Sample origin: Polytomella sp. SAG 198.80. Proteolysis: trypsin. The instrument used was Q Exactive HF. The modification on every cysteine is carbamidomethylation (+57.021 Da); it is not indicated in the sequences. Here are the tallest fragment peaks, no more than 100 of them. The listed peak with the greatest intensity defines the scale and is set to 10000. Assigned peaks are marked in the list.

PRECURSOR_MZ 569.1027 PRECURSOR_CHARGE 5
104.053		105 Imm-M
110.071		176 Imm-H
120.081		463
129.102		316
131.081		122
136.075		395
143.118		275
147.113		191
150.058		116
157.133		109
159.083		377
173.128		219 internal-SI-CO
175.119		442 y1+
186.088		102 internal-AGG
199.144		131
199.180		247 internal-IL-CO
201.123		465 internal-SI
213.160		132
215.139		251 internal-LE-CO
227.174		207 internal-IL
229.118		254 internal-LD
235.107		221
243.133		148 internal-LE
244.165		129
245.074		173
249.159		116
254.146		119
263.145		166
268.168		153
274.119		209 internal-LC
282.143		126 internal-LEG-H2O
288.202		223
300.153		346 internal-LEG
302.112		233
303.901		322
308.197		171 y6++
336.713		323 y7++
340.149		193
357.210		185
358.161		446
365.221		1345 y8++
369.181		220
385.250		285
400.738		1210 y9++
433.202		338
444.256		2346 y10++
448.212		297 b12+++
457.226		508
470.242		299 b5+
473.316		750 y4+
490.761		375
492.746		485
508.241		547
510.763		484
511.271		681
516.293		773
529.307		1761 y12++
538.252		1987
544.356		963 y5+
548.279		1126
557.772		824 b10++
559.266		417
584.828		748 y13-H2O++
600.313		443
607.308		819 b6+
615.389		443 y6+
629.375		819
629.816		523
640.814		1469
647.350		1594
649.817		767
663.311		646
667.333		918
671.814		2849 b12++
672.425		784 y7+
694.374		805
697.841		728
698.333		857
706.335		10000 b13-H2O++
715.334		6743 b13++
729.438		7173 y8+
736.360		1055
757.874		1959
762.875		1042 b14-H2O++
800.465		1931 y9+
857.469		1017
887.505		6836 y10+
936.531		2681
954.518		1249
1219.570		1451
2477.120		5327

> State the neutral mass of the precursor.
2840.477 Da, i.e. (m/z − 1.00728) × 5.

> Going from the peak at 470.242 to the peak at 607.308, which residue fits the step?
Gap of 137.066 observed, consistent with residue mass 137.059 for histidine (H).

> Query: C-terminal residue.
R = arginine.

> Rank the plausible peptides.
MPGLAHPHLCLDSILEGISAGGAAGLKR
Confidence: firm, 99%
Other contenders: none

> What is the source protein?
3-hydroxyacyl-CoA dehydrogenase (PPAR00522_LOCUS4198, A0A7S0UTE4, Polytomella parva), residues 235 to 262.

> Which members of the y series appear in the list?
y1, y4, y5, y6, y7, y8, y9, y10 and y12.

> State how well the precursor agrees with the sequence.
The expected m/z is 569.1031, making the error -0.6 ppm.

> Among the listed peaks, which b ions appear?
b5, b6, b10, b12 and b13.